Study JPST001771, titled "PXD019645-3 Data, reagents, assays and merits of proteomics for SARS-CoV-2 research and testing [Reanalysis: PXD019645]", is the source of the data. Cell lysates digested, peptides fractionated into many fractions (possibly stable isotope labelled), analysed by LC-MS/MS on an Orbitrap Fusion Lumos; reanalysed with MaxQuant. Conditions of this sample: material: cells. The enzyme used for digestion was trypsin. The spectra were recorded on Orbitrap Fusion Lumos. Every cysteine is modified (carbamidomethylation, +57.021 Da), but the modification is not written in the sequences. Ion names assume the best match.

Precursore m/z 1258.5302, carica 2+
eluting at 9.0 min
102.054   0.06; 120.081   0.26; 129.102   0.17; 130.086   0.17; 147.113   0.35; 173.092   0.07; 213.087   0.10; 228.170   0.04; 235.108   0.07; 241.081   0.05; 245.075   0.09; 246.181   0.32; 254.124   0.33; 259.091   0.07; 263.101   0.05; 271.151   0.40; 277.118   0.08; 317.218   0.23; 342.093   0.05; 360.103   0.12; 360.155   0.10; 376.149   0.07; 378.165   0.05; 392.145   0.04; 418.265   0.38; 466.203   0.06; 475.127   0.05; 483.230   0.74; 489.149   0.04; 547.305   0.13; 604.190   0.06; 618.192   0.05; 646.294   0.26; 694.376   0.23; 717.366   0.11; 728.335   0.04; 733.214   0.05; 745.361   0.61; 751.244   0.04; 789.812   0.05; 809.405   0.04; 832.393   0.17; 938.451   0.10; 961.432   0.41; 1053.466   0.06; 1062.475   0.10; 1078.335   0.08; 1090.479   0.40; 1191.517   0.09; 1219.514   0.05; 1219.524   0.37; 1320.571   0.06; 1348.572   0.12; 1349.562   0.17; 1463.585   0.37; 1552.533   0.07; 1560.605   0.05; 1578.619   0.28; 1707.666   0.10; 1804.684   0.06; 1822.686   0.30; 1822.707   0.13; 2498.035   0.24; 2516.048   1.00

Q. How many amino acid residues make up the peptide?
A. 21 amino acid residues.

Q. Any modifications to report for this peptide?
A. No modifications to list.

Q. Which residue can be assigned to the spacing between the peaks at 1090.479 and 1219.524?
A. The step is 129.045; glutamate (E) has residue mass 129.043 and matches it.

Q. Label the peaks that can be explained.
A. 2516.048 [p]; 483.230 [b4]; 745.361 [b6]; 961.432 [b8]; 1090.479 [b9]; 271.151 [b2]; 418.265 [y4]; 1463.585 [b12]; 1219.524 [b10]; 147.113 [y1]; 254.124 [b2-NH3]; 246.181 [y2]; 1822.686 [b15]; 1578.619 [b13]; 646.294 [b5]; 120.081 [Imm-F]; 317.218 [y3]; 694.376 [y6]; 129.102 [y1-H2O]; 130.086 [y1-NH3]; 832.393 [b7]; 547.305 [y5]; 360.103 [internal-EDD]; 1348.572 [b11]; 717.366 [a6]; 938.451 [y8]; 1707.666 [b14]; 213.087 [internal-PD]; 245.075 [internal-ED]; 277.118 [internal-FE]; 376.149 [internal-PDY]; 259.091 [internal-EE]; 235.108 [internal-DF-CO]; 173.092 [internal-TA]; 1804.684 [b15-H2O]; 1320.571 [a11]; 1053.466 [y9]; 102.054 [Imm-E]; 466.203 [b4-NH3]; 789.812 [b13^2+]; 263.101 [internal-DF]; 378.165 [internal-DYV]; 1560.605 [b13-H2O]; 342.093 [internal-EDD-H2O]; 475.127 [internal-DDED]; 241.081 [internal-EE-H2O]; 228.170 [y2-H2O]; 489.149 [internal-EEDD]; 809.405 [y7]; 392.145 [internal-EDF]; 728.335 [b6-NH3]

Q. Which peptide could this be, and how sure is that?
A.
  NRPDYVSEEEEDDEDFETAVK (99%)